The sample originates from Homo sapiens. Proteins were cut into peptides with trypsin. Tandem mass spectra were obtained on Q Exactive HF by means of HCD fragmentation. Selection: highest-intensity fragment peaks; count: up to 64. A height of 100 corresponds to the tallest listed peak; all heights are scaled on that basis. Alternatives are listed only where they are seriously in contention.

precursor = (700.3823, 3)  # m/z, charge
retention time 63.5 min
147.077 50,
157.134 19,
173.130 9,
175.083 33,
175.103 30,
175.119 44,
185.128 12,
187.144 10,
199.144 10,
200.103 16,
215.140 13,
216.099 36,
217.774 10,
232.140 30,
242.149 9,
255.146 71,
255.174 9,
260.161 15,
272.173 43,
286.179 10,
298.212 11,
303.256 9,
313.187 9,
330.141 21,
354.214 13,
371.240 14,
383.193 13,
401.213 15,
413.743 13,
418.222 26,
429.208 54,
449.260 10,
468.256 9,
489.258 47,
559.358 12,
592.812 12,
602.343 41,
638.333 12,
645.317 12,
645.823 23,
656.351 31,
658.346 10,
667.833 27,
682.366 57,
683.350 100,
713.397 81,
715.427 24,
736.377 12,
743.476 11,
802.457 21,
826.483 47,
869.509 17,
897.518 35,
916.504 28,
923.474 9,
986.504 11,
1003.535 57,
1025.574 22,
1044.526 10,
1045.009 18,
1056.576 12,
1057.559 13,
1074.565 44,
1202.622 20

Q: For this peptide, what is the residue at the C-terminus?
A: That is arginine (R).

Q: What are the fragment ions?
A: 157.134 internal IA-CO, 175.119 y1, 185.128 internal IA, 200.103 internal AQ, 232.140 y2, 298.212 internal LIA, 313.187 internal LAQ, 413.743 b8^2, 418.222 y3, 449.260 b9^2, 489.258 y4, 592.812 y11-H2O^2, 602.343 y5, 713.397 b7, 715.427 y6, 802.457 y7, 826.483 b8, 897.518 b9, 916.504 y8, 986.504 y9-NH3, 1003.535 y9, 1025.574 b10, 1056.576 y10-H2O, 1057.559 y10-NH3, 1074.565 y10, 1202.622 y11

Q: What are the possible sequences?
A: GRVSIAELAQASNSLIAWGR
Estimated probability: 99%